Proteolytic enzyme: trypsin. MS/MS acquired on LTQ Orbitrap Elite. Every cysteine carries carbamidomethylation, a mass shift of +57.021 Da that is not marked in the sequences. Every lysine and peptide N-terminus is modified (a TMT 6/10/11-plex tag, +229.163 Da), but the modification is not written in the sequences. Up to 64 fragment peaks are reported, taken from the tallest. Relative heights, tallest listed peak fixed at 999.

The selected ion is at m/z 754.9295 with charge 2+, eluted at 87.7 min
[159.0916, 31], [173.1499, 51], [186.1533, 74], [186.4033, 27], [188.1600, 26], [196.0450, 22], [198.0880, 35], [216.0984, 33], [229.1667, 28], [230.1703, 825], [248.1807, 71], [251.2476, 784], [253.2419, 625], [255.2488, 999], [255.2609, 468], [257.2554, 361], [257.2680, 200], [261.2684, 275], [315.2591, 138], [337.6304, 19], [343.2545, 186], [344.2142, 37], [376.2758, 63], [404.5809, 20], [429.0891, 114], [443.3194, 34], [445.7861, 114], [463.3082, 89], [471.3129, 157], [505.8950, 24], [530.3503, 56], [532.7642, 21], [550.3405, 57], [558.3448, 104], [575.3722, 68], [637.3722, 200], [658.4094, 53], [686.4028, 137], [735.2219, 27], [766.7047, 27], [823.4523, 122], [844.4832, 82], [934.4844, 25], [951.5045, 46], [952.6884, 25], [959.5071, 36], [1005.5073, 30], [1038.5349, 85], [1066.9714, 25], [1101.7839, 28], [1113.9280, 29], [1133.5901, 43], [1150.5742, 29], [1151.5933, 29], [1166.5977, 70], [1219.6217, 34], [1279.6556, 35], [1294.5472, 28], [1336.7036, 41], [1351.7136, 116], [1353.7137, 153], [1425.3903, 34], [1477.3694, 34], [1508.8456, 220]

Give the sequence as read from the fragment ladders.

Precursor m/z = 754.9295, charge = 2+, neutral mass = 1507.844 Da.

The y-ion series, read from the C-terminus, with a start of 19.018 (water plus a proton):
y1 376.2758: +357.2580 = K(+229.16)
y2 463.3082: +87.0324 = S
y3 550.3405: +87.0323 = S
y4 637.3722: +87.0317 = S
y5 823.4523: +186.0801 = W
y6 951.5045: +128.0522 = Q
y7 1038.5349: +87.0304 = S
y8 1166.5977: +128.0628 = Q
Subtract the last y ion from the whole peptide (MH+): 342.25 = L/I with the terminal +229.16

b series, N-terminal residue first, counted from a proton (1.007):
b1 343.2545: +342.2472 = L/I with the terminal +229.16
b2 471.3129: +128.0584 = Q
b3 558.3448: +87.0319 = S
b4 686.4028: +128.0580 = Q
b6 959.5071: +273.1043 = a gap, perhaps C(+57.02) + L/I, or S + W
Interval from the last b ion to the full peptide (MH+ less H2O): 531.33 = a gap (residues unknown)

The match is the peptide LQSQWSSSK. Its calculated mass is 1507.840 Da. Caveat: nothing in these steps tells L from I.

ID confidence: 99%
Explained peaks: intact tag = 230.17, prec = 1508.85, y4 = 637.37, b1 = 343.25, b2 = 471.31, a1 = 315.26, b4 = 686.40, y5 = 823.45, b3 = 558.34, y2 = 463.31, y7 = 1038.53, y8 = 1166.60, y1 = 376.28, y3 = 550.34, a3 = 530.35, a4 = 658.41, y6 = 951.50, b6 = 959.51, a2 = 443.32, Imm-W = 159.09, y6-NH3 = 934.48